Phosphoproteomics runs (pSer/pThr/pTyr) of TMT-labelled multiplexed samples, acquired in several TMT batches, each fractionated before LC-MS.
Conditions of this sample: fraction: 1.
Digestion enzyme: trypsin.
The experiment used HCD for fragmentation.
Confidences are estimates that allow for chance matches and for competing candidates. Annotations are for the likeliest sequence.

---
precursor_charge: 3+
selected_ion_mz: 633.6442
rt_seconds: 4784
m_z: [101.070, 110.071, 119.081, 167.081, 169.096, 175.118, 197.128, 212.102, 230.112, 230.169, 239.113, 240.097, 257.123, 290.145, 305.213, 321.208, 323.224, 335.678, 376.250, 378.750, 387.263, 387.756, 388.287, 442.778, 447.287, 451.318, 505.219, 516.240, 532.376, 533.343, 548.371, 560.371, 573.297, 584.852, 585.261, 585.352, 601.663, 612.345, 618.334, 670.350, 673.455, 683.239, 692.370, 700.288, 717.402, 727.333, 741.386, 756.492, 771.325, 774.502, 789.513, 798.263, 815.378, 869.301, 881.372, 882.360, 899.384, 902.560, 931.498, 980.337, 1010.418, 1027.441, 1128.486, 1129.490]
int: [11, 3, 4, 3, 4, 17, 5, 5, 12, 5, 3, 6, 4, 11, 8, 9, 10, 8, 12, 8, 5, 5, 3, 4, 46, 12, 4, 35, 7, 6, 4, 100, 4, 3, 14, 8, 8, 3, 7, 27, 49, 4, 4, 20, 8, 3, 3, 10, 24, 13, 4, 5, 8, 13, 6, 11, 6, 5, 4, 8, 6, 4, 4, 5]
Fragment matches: 101.07 is immonium Q | 175.12 is y1 | 212.10 is int. TQ-18 | 230.11 is int. TQ | 257.12 is int. QQ | 290.15 is y2 | 305.21 is tag ion | 376.25 is b1 | 447.29 is b2 | 516.24 is y4 | 532.38 is a3 | 560.37 is b3 | 585.26 is y5-98 | 673.46 is b4 | 683.24 is y5 | 700.29 is y6-98 | 756.49 is b5-18 | 771.33 is y7-98 | 774.50 is b5 | 798.26 is y6 | 869.30 is y7 | 899.38 is y8-98 | 902.56 is b6 | 980.34 is y8-17 | 1027.44 is y9-98 | 1128.49 is y10-98 | 1129.49 is y10-98 isotope
Possible sequences:
1) (+304.21)-AALLTQQADS(+79.97)PEDR, probability 99%
Monoisotopic mass: 1897.9107 Da
Intensity explained: 66%
Cleavages seen: 12 of 13
Neutral mass: 1897.911 Da
Order not shown by the fragments: P11-E12